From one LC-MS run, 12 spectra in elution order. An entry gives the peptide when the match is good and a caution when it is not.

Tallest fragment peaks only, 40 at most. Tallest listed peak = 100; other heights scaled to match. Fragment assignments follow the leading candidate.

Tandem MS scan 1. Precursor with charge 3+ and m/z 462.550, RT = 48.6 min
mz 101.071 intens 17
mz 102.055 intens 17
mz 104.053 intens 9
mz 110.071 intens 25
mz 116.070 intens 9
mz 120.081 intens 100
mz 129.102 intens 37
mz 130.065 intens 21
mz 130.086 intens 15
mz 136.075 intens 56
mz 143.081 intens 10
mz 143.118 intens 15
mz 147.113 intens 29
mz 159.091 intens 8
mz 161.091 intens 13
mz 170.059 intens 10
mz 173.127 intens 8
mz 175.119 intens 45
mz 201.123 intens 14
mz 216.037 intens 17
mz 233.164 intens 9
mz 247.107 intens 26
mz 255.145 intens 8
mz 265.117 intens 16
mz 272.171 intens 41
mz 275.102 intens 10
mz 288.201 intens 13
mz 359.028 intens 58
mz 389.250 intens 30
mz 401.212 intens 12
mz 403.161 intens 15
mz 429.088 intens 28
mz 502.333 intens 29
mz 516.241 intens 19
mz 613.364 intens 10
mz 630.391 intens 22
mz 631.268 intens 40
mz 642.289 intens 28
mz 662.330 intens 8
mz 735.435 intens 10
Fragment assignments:
mz,ion
102.055,Imm-E
159.091,Imm-W
175.119,y1
255.145,y2-NH3
272.171,y2
401.212,y3
516.241,y4
631.268,y5
642.289,b5
Ranked matches:
1. KPDDWLDDEPR, probability 99%
Monoisotopic mass: 1384.6259 Da | Backbone bonds with an ion: 6 of 10 | Order not shown by the fragments: K1-W5

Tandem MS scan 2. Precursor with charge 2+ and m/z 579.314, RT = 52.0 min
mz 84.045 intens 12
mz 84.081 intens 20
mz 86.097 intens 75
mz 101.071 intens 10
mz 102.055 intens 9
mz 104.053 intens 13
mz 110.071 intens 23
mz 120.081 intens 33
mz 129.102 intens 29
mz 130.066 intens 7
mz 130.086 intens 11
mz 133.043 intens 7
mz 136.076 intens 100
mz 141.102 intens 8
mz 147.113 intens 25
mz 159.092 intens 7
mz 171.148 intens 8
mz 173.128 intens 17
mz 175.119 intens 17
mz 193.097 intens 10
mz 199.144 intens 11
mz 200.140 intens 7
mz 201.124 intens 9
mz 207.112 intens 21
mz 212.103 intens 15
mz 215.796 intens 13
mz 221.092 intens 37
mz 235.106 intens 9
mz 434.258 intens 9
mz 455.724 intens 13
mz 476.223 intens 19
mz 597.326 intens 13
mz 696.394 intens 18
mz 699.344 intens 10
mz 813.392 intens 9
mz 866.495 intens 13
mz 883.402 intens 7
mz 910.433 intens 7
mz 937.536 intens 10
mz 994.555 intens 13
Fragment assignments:
mz,ion
84.081,Imm-K-NH3
86.097,Imm-L/I
129.102,y1-H2O
130.086,y1-NH3
136.076,Imm-Y
147.113,y1
193.097,a2
221.092,b2
434.258,y4
597.326,y5
696.394,y6
866.495,y8
937.536,y9
994.555,y10
Ranked matches:
1. YGAGLVYTSVK, probability 99%
Monoisotopic mass: 1156.6128 Da | Backbone bonds with an ion: 7 of 10 | Order not shown by the fragments: G4-L5, T8-V10

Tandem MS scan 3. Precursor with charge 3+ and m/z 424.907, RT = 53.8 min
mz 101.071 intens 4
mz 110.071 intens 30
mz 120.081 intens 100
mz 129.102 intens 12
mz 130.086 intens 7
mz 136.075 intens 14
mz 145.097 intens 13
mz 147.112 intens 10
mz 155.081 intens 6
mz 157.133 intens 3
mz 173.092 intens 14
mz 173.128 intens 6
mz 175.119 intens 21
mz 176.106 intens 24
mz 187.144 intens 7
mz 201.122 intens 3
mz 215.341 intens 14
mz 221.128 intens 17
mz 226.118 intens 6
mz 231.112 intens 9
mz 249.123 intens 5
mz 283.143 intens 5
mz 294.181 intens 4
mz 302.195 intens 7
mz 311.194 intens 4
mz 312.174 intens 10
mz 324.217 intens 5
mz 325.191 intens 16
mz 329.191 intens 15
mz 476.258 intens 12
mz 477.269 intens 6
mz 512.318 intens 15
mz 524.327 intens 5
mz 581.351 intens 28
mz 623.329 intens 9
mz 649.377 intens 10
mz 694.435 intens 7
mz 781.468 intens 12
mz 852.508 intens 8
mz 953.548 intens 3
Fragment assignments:
mz,ion
110.071,Imm-H
120.081,Imm-F
145.097,internal TA-CO
155.081,internal TA-H2O
173.092,internal TA
173.128,internal SL-CO
175.119,y1
201.122,internal SL
221.128,a2
231.112,b2-H2O
249.123,b2
312.174,y2
524.327,y4
581.351,y5
694.435,y6
781.468,y7
852.508,y8
953.548,y9
Ranked matches:
1. FTATASLGVIHR, probability 99%
Monoisotopic mass: 1271.6986 Da | Backbone bonds with an ion: 9 of 11 | Order not shown by the fragments: F1-T2, V9-I10

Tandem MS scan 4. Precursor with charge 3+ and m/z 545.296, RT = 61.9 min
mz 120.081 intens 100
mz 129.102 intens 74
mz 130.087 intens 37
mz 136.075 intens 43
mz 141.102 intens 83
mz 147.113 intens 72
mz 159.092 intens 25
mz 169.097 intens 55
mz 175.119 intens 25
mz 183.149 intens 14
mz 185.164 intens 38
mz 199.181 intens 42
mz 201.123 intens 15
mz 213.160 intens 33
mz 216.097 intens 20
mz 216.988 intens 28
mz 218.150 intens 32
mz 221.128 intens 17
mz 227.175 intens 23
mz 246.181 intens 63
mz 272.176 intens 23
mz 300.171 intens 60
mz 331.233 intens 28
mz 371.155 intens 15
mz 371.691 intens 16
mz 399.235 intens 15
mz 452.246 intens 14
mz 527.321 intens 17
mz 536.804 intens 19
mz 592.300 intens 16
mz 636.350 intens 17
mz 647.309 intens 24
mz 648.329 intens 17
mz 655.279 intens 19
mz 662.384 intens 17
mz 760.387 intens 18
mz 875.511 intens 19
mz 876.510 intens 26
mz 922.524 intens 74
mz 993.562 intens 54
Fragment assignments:
mz,ion
120.081,Imm-F
129.102,y1-H2O
130.087,y1-NH3
147.113,y1
221.128,a2
452.246,y4
662.384,y6
Ranked matches:
1. FTERPLNNPIASFK, probability 60%

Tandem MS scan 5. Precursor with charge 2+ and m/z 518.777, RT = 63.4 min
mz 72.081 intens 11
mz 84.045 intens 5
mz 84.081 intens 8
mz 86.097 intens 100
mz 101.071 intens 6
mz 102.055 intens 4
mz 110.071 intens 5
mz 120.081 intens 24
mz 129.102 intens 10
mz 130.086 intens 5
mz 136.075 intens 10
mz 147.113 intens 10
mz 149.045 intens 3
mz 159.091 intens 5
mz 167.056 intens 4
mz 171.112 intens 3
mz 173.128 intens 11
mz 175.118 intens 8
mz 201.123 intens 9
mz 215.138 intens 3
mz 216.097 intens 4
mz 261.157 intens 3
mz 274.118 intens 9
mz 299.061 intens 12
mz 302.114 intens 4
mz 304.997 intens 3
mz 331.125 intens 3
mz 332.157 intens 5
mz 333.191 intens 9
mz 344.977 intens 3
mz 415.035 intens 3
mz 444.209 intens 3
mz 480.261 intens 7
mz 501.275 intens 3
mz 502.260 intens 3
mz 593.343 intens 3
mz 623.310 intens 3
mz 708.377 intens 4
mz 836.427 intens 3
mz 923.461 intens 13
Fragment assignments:
mz,ion
84.045,Imm-Q-NH3
84.081,Imm-K-NH3
86.097,Imm-L/I
101.071,Imm-Q
120.081,Imm-F
129.102,y1-H2O
130.086,y1-NH3
147.113,y1
159.091,Imm-W
173.128,a2
201.123,b2
216.097,internal SQ
331.125,internal SQD
333.191,y2
444.209,b4
480.261,y3
593.343,y4
708.377,y5
836.427,y6
923.461,y7
Ranked matches:
1. ISQDIFWK, probability 99%
Monoisotopic mass: 1035.5389 Da | Backbone bonds with an ion: 7 of 7 | Order not shown by the fragments: none

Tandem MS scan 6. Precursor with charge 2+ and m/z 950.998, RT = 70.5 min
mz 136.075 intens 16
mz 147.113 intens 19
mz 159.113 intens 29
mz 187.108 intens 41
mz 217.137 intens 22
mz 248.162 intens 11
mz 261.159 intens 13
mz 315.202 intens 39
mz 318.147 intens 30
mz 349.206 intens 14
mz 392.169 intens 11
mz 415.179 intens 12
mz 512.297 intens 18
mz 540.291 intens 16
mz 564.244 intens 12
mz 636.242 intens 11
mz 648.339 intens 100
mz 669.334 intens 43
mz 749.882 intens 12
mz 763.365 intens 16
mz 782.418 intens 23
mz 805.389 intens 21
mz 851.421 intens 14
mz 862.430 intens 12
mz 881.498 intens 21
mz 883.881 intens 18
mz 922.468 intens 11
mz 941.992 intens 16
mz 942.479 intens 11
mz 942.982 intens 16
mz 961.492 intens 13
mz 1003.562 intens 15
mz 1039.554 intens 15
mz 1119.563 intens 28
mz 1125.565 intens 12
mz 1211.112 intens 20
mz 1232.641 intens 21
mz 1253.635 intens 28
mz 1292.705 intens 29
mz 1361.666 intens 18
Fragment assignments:
mz,ion
147.113,y1
248.162,y2
261.159,b2
349.206,y3
512.297,a5
540.291,b5
648.339,y6
669.334,b6
749.882,y14++
763.365,y7
782.418,b7
862.430,y8
922.468,b9-H2O
941.992,precursor-H2O++
942.479,precursor-NH3++
942.982,precursor-NH3++ isotope
961.492,y9
1039.554,b10
1119.563,y11
1232.641,y12
1253.635,b12
Ranked matches:
1. IFAAHELSAVVDPAMTTK, probability 99%
Monoisotopic mass: 1899.9764 Da | Backbone bonds with an ion: 12 of 17 | Order not shown by the fragments: I1-F2, S8-A9, P13-M15

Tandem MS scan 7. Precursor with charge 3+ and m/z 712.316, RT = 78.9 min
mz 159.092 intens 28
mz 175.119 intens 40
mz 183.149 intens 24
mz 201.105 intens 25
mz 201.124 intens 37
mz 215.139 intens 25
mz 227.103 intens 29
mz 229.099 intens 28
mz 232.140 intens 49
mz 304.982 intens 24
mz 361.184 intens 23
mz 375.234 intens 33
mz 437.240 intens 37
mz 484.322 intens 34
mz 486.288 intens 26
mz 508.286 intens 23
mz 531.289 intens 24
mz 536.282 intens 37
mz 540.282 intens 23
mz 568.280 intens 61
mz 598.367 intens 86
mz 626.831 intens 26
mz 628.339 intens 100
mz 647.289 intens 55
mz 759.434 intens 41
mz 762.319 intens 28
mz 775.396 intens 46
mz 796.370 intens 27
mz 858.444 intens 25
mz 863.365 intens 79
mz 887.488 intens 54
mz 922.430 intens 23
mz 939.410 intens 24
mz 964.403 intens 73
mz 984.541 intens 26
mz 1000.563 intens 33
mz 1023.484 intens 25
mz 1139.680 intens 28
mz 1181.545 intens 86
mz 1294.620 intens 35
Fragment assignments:
mz,ion
159.092,Imm-W
175.119,y1
201.105,a2
229.099,b2
232.140,y2
437.240,internal PPEI
540.282,a5
568.280,b5
647.289,y5
762.319,y6
796.370,b7
863.365,y7
964.403,y8
Ranked matches:
1. MPPEIPMNNFTTDWNDGR, probability 99%
Monoisotopic mass: 2133.9248 Da | Backbone bonds with an ion: 9 of 17 | Order not shown by the fragments: M1-P2, P3-I5, P6-M7, N8-F10, W14-D16

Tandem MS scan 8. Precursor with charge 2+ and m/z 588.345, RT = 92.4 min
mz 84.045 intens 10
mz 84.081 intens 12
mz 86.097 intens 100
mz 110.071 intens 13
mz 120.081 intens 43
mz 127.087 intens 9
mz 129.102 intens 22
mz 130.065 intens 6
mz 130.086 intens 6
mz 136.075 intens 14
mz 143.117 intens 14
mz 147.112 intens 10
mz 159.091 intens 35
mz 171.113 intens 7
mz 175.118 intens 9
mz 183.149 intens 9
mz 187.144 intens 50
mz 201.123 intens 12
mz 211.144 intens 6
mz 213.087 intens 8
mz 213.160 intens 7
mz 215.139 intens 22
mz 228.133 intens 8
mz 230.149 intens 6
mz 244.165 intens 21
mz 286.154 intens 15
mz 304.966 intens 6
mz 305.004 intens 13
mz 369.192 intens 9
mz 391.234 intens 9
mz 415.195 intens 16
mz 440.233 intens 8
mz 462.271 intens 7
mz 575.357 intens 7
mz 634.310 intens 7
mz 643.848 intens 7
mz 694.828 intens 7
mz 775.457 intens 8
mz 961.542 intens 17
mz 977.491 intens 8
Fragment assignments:
mz,ion
84.081,Imm-K-NH3
86.097,Imm-L/I
120.081,Imm-F
129.102,y1-H2O
130.086,y1-NH3
147.112,y1
159.091,Imm-W
187.144,a2
201.123,internal SL
215.139,b2
244.165,y2
391.234,y3
462.271,y4
575.357,y5
961.542,y8
Ranked matches:
1. TLWSLIAFPK, probability 99%
Monoisotopic mass: 1174.6750 Da | Backbone bonds with an ion: 6 of 9 | Order not shown by the fragments: T1-L2, W3-L5

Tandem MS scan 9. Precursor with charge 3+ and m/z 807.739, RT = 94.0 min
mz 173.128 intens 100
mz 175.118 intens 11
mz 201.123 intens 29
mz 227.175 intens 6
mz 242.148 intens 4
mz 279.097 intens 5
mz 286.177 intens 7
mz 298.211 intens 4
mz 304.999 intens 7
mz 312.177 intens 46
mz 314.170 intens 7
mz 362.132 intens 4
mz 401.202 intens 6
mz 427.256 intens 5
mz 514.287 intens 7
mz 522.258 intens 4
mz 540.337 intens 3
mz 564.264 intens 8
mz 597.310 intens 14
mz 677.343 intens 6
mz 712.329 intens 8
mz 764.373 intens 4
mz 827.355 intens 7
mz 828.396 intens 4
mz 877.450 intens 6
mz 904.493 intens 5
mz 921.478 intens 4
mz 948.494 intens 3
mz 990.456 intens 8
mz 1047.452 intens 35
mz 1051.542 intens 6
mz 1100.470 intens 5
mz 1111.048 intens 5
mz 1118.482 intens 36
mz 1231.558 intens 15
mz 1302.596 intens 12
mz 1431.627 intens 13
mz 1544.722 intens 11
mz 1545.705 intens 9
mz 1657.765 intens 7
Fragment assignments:
mz,ion
173.128,a2
175.118,y1
201.123,b2
227.175,internal LL
242.148,internal IAG
279.097,internal YD
286.177,internal TAL
298.211,internal ALL
312.177,y2
314.170,internal LEA
401.202,internal DTAL
597.310,y5
712.329,y6
764.373,b7
827.355,y7
877.450,b8
921.478,y17++
1047.452,y9
1100.470,y10-H2O
1111.048,y20++
1118.482,y10
1231.558,y11
1302.596,y12
1431.627,y13
1544.722,y14
Ranked matches:
1. TVYDTALLLEAIAGYDDGLDHR, probability 99%
Monoisotopic mass: 2420.1860 Da | Backbone bonds with an ion: 14 of 21 | Order not shown by the fragments: T1-V2, Y3-T5, A6-L7, G14-Y15, G18-D20

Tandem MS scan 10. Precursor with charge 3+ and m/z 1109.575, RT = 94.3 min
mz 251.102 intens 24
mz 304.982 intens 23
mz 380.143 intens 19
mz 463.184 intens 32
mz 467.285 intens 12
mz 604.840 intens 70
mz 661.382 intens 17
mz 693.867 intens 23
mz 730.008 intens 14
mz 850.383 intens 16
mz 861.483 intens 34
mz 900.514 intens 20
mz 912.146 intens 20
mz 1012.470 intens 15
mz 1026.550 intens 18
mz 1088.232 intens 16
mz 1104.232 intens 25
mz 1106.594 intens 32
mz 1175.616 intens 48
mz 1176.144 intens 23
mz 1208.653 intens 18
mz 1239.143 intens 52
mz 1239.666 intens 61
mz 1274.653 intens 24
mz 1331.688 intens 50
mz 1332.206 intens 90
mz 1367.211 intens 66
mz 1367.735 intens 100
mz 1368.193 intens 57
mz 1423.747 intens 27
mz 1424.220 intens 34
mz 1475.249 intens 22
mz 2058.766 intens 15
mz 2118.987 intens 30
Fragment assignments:
mz,ion
251.102,b2
380.143,b3
463.184,b4-H2O
604.840,y10++
661.382,y11++
850.383,b8
861.483,y15++
1106.594,y19++
1208.653,y10
1239.143,y22++
1274.653,y23++
1331.688,y24++
1367.211,y25++
1423.747,y26++
2118.987,b20
Ranked matches:
1. SYETLANAGAHYVIDSIAELPPVIEDINRR, probability 90%
Monoisotopic mass: 3325.6943 Da | Backbone bonds with an ion: 11 of 29 | Order not shown by the fragments: S1-Y2, G9-H11, Y12-D15, S16-E19, P21-R30

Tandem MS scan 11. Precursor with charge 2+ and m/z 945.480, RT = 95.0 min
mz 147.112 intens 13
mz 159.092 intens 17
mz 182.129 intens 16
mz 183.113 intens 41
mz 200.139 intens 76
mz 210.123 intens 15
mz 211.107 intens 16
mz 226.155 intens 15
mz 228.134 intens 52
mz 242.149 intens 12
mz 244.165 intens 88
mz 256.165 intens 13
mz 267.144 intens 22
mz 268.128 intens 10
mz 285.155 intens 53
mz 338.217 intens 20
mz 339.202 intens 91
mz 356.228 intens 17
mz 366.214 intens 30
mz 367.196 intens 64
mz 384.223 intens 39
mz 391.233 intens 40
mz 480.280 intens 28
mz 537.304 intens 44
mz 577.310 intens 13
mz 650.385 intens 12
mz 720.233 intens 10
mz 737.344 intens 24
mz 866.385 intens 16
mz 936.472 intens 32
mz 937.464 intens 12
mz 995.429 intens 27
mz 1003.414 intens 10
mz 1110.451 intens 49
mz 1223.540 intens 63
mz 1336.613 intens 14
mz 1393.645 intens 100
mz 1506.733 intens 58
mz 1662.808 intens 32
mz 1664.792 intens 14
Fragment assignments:
mz,ion
147.112,y1
159.092,Imm-W
200.139,a2
210.123,b2-H2O
211.107,b2-NH3
226.155,y2-H2O
228.134,b2
244.165,y2
256.165,internal VGV
267.144,b3-H2O
268.128,b3-NH3
285.155,b3
356.228,a4
366.214,b4-H2O
367.196,b4-NH3
384.223,b4
391.233,y3
480.280,b5-NH3
537.304,b6-NH3
577.310,y4
650.385,b7-NH3
737.344,y5
866.385,y6
936.472,precursor-H2O++
995.429,y7
1110.451,y8
1223.540,y9
1336.613,y10
1393.645,y11
1506.733,y12
1662.808,y14
Ranked matches:
1. QVGVLGLLDEEC[Carbamidomethyl]WFPK, probability 99%
Monoisotopic mass: 1888.9393 Da | Backbone bonds with an ion: 14 of 15 | Order not shown by the fragments: Q1-V2

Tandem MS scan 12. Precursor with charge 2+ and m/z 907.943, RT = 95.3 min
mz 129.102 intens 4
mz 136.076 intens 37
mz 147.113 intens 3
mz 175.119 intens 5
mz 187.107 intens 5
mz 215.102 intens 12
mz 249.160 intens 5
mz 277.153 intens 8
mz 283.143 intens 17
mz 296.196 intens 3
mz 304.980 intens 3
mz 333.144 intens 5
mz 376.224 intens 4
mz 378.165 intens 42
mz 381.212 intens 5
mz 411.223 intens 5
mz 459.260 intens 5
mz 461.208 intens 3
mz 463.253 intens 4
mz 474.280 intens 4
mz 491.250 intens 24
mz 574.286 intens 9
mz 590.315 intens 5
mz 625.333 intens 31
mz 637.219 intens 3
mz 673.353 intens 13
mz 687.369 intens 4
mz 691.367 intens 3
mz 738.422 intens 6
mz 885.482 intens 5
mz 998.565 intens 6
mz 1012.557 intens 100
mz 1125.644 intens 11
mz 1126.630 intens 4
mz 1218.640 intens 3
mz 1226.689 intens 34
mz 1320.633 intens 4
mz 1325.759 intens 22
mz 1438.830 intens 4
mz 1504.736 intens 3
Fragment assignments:
mz,ion
129.102,y1-H2O
136.076,Imm-Y
147.113,y1
277.153,y2-NH3
283.143,a2
381.212,y3
625.333,y5
637.219,b6-NH3
738.422,y6
885.482,y7
998.565,y8
1218.640,y10
1504.736,y13
Ranked matches:
1. FYDGNGYLFLPFSFK, probability 99%
Monoisotopic mass: 1813.8716 Da | Backbone bonds with an ion: 8 of 14 | Order not shown by the fragments: F1-Y2, D3-N5, G6-Y7, P11-F12, S13-F14

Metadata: Protein digestion was performed with trypsin. The spectra come from Q Exactive HF-X, and fragmentation was by HCD.